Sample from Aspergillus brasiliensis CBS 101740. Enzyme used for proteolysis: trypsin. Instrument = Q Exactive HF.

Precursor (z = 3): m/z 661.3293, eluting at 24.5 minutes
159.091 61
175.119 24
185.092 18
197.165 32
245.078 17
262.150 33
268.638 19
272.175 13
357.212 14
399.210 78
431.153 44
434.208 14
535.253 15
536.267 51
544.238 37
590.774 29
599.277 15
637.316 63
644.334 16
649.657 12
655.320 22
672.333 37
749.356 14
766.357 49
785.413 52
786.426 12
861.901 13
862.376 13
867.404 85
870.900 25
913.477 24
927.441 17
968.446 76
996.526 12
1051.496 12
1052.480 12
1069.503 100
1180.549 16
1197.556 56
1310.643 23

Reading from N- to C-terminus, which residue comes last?
Residue: arginine (R).

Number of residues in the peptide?
It has 16 residues.

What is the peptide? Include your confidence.
KIDEWLQTTTETHHSR
Reliability: 99%

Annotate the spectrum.
1069.503  y9
867.404  y7
399.210  y3
968.446  y8
637.316  y5
159.091  imm(W)
1197.556  y10
785.413  b6
536.267  y4
766.357  y6
431.153  internal DEW
544.238  internal IDEW
672.333  b5
262.150  y2
590.774  y10-NH3(2+)
870.900  y14(2+)
913.477  b7
175.119  y1
1310.643  y11
655.320  parent-H2O(3+)
268.638  y4(2+)
927.441  y15(2+)
245.078  internal DE
599.277  y10(2+)
535.253  y9(2+)
434.208  y7(2+)
357.212  b3
861.901  y14-H2O(2+)
862.376  y14-NH3(2+)
1052.480  y9-NH3
1051.496  y9-H2O

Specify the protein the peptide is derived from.
Nephrocystin 3-like N-terminal domain-containing protein (ASPBRDRAFT_211648, A0A1L9U3L0), residues 895 to 910.